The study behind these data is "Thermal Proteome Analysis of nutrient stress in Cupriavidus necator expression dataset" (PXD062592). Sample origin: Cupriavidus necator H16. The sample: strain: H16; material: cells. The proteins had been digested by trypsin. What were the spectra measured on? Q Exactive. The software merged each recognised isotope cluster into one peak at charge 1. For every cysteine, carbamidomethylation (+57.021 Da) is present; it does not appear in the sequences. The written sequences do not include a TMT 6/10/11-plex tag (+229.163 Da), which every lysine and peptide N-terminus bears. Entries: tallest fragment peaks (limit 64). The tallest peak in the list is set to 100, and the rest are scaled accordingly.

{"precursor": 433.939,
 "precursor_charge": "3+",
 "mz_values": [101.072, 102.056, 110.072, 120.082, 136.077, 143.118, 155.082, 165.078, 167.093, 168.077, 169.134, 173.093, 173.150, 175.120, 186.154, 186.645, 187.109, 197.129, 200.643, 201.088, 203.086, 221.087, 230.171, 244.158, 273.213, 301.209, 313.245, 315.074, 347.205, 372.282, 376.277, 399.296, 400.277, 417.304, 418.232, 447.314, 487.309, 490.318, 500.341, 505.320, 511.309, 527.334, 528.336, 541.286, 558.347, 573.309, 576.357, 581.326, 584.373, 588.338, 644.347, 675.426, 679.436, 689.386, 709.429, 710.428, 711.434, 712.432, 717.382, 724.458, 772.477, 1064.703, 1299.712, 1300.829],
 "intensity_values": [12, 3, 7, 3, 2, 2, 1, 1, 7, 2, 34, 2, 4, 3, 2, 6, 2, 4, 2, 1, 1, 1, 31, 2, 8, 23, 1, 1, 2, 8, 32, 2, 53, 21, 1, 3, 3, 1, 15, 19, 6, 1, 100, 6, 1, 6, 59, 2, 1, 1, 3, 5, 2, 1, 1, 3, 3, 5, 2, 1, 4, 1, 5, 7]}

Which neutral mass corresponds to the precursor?
(m/z − 1.00728) × 3 = 1298.795 Da.

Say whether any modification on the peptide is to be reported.
No, none to report.

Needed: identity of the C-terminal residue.
Lysine, i.e. K.

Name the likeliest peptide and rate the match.
VAGAPEGIK (confidence 90%)

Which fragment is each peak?
528.336 b4, 400.277 b2, 376.277 y1, 230.171 intact tag, 500.341 a4, 372.282 a2, 675.426 y4, 772.477 y5, 102.056 imm E

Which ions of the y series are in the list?
y1, y4 and y5.

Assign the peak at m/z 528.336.
The identity of the m/z 528.336 peak is b4: the first 4 residues (VAGA), charge 1+.

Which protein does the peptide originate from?
3-methylmercaptopropionyl-CoA dehydrogenase (CNECB9_5100023, A0A1K0INL9), residues 184 to 192.

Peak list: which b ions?
b2 and b4.